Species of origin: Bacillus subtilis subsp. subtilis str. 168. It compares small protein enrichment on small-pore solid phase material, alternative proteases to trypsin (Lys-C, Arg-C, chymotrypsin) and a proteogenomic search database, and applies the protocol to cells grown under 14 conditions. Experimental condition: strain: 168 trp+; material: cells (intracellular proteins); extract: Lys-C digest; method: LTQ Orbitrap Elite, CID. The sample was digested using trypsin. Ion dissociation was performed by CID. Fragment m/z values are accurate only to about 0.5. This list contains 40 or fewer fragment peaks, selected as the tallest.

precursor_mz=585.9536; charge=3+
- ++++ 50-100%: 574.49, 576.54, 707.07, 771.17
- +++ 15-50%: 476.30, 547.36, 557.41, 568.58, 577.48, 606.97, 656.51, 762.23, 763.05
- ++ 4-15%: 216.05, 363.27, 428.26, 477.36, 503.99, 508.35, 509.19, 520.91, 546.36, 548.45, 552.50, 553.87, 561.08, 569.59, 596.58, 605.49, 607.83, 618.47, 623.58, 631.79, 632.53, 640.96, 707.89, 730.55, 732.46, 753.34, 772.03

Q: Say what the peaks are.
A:
b2+	216.05
y3+	363.27
b4-NH3+	428.26
y4+	476.30
y4+ isotope	477.36
y5+	547.36
y5+ isotope	548.45
y10++	557.41
b11++	605.49
y11++	606.97
y6+	618.47
b12-H2O++	631.79
b12++	640.96
y12++	656.51
y13++	707.07
y7+	732.46
y14++	771.17

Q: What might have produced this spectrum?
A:
- TNQTVVHEDNAAIRGM, almost certain